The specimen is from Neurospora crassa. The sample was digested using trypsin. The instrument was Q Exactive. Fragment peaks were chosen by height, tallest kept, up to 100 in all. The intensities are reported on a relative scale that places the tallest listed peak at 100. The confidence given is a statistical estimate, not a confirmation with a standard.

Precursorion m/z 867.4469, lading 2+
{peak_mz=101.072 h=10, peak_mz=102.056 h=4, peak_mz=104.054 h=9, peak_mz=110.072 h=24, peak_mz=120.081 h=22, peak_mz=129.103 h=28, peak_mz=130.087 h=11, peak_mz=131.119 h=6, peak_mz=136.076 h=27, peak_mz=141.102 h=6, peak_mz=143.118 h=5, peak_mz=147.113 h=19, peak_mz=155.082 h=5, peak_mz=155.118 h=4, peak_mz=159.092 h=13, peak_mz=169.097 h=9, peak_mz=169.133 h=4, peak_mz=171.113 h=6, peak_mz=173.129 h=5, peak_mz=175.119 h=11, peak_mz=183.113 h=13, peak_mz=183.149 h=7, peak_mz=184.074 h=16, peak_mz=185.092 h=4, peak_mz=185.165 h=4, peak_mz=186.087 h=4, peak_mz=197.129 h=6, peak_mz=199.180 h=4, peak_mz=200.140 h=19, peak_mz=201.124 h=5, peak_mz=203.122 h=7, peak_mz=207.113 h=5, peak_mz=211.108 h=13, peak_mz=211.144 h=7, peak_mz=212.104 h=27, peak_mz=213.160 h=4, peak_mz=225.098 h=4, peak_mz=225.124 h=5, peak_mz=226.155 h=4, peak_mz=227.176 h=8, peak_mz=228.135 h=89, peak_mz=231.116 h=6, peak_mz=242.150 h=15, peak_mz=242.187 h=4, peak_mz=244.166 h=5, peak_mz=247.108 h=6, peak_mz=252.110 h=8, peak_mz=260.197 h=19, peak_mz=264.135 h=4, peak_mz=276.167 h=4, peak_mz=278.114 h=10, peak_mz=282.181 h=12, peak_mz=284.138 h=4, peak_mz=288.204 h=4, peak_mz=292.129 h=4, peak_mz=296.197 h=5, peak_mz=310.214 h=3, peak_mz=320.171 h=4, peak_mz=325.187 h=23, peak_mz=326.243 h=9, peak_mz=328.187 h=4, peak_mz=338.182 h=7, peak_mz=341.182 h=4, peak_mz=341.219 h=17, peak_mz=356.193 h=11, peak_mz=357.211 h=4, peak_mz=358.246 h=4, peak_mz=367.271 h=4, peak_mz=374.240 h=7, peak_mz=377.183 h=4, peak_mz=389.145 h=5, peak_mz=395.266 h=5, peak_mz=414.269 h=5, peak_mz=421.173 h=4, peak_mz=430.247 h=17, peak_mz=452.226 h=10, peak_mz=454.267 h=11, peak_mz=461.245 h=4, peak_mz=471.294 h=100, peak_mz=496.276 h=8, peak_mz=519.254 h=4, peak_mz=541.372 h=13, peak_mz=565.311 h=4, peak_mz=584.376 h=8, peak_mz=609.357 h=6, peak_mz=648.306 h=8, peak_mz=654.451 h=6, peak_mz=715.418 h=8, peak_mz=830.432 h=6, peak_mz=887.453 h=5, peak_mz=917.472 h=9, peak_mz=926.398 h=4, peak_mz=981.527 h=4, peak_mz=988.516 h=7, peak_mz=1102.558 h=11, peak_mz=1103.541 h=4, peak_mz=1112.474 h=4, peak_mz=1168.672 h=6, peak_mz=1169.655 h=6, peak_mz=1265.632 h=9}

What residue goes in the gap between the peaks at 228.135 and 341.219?
The difference is 113.084, which corresponds to leucine or isoleucine (L/I), residue mass 113.084.

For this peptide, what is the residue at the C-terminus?
Residue: lysine (K).

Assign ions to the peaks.
y1 +K 147.113
y2 +L 260.197
y3 +N 374.240
y4 +P 471.294
y5 +L 584.376
y6 +M 715.418
y8 +SD 917.472
y9 +A 988.516
y10 +N 1102.558
y11 +Y 1265.632
b2 +IN 228.135
b3 +L 341.219
y1-H2O 129.103
y1-NH3 130.087
y2-H2O 242.187
y3-NH3 357.211
y4-NH3 454.267
b2-NH3 211.108
a2 200.140
internal LP-CO 183.149
internal NA 186.087
internal LP 211.144
internal PN 212.104
internal LQ 242.150
internal QY-CO 264.135
internal YN 278.114
internal QY 292.129
internal LPN 325.187
internal NLQ 356.193
internal NLQY 519.254
Imm-Q 101.072
Imm-M 104.054
Imm-Y 136.076

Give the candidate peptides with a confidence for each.
1. INLQYNASDMLPNLK [99%]

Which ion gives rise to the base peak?
The annotation at m/z 471.294 is y4, which stands for the last 4 residues (PNLK), charge 1+.